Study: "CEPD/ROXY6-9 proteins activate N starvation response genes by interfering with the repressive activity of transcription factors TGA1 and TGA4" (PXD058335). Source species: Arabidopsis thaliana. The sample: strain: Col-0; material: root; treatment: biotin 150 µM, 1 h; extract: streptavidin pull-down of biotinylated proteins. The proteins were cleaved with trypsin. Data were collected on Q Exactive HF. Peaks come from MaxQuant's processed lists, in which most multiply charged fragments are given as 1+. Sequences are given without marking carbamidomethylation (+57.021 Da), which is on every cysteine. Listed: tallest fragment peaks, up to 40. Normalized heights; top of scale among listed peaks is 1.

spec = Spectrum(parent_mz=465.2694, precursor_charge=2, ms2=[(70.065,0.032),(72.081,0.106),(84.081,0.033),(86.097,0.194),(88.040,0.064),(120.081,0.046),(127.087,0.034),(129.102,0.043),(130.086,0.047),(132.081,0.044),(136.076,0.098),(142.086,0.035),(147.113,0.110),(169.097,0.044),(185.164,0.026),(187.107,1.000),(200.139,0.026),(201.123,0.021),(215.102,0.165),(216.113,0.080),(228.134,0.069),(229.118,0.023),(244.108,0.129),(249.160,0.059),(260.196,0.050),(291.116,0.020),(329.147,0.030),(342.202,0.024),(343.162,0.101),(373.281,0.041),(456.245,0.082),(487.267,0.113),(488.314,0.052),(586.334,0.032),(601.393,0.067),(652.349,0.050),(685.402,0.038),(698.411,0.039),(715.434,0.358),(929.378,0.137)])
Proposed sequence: DVNLDLIK
Posterior probability: 0.99
Also possible: none close
Backbone bonds with an ion: 5 of 7
Ion assignments: immonium V = 72.081 | immonium K-17 = 84.081 | immonium L/I = 86.097 | a(1) = 88.040 | y(1)-18 = 129.102 | y(1)-17 = 130.086 | y(1) = 147.113 | a(2) = 187.107 | internal-NL-28 = 200.139 | internal-LD-28 = 201.123 | b(2) = 215.102 | internal-NL = 228.134 | internal-LD = 229.118 | y(2) = 260.196 | b(3) = 329.147 | internal-LDL = 342.202 | internal-NLD = 343.162 | y(3) = 373.281 | internal-NLDL = 456.245 | y(5) = 601.393 | y(6)-17 = 698.411 | y(6) = 715.434